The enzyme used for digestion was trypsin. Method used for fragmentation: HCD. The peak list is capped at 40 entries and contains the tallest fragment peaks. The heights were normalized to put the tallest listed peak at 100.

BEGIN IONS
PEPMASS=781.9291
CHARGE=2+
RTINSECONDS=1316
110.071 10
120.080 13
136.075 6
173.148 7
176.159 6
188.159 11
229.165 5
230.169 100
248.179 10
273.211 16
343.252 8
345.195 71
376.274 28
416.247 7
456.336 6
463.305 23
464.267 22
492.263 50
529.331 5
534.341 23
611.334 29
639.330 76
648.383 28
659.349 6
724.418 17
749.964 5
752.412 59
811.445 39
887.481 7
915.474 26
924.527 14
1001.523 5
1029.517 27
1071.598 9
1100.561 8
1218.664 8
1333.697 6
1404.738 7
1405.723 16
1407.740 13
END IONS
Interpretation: (tmt)-DFFLYNASK(tmt)
Chance of being right: 0.99
Other contenders: none close
Mods: a TMT 6/10/11-plex tag on the N-terminus and a TMT 6/10/11-plex tag on K9; Molecular formula: C69[13C]8H113N13[15N]2O19; Theoretical neutral mass: 1561.8546 Da; Precursor mass error: -7.0 ppm; Intensity explained: 83%; Backbone bonds with an ion: 8 of 8; Measured neutral mass: 1561.844 Da; Residues whose order the peaks leave open: none
Fragment ions: 120.080 (immonium F), 136.075 (immonium Y), 230.169 (whole tag), 345.195 (b1), 376.274 (y1), 463.305 (y2), 464.267 (a2), 492.263 (b2), 534.341 (y3), 611.334 (a3), 639.330 (b3), 648.383 (y4), 724.418 (a4), 752.412 (b4), 811.445 (y5), 887.481 (a5), 915.474 (b5), 924.527 (y6), 1001.523 (a6), 1029.517 (b6), 1071.598 (y7), 1100.561 (b7), 1218.664 (y8)